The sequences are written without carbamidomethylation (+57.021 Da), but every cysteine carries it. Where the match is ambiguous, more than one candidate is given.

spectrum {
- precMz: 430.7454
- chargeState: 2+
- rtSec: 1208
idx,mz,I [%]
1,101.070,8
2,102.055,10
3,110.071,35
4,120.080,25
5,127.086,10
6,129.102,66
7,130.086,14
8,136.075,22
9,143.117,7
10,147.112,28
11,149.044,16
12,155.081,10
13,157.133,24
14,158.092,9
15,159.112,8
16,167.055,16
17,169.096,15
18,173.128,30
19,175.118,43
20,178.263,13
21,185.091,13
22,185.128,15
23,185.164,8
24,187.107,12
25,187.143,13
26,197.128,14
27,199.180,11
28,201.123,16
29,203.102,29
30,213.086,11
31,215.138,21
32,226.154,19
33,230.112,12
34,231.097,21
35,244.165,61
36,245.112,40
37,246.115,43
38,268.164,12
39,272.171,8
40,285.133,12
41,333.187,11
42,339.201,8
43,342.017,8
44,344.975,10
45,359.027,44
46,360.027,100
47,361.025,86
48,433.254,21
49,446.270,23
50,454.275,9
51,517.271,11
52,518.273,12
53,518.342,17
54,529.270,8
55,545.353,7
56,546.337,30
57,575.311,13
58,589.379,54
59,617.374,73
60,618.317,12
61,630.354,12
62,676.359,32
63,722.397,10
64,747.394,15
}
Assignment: LATEIASR (probable)
Molecular formula: C36H65N11O13
Theoretical neutral mass: 859.4763 Da
Intensity explained: 14%
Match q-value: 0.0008
Order not fixed by the main ion series: A6-S7
Interpreted peaks: 102.06 imm E, 157.13 a2, 158.09 y1-NH3, 175.12 y1, 185.13 b2, 268.16 b3-H2O, 333.19 y3, 446.27 y4, 575.31 y5, 676.36 y6, 747.39 y7

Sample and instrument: The digesting enzyme was trypsin. The measurements used Orbitrap Fusion Lumos as the mass spectrometer and HCD for fragmentation.